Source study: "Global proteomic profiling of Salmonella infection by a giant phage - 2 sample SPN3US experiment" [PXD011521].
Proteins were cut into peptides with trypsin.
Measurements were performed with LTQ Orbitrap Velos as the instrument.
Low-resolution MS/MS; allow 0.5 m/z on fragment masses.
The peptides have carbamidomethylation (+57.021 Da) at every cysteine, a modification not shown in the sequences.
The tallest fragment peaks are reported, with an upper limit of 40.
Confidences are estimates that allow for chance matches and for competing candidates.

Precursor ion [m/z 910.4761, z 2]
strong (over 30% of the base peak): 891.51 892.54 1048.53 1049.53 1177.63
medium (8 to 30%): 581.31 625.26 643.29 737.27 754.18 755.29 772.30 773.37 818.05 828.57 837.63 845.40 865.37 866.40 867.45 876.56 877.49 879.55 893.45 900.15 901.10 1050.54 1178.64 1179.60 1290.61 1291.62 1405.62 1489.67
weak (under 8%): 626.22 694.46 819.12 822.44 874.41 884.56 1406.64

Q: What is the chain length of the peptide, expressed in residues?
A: It has 16 residues.

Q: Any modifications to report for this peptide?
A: No.

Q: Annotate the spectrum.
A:
581.31 → y5
694.46 → y6 +I
822.44 → y7 +Q
1048.53 → y9 +PE
1177.63 → y10 +E
1290.61 → y11 +I
1405.62 → y12 +D
818.05 → y14(2+) +TQ
643.29 → b6
772.30 → b7 +E
1489.67 → b13
625.26 → b6-H2O
754.18 → b7-H2O
773.37 → b7+i
1049.53 → y9+i
1178.64 → y10+i
1291.62 → y11+i
1406.64 → y12+i

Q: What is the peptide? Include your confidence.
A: GQTQDIEPEQIHLAIK
How sure: 99%
Also possible: none

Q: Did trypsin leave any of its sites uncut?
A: None were missed.

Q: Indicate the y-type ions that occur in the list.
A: y5, y6, y7, y9, y10, y11, y12 and y14.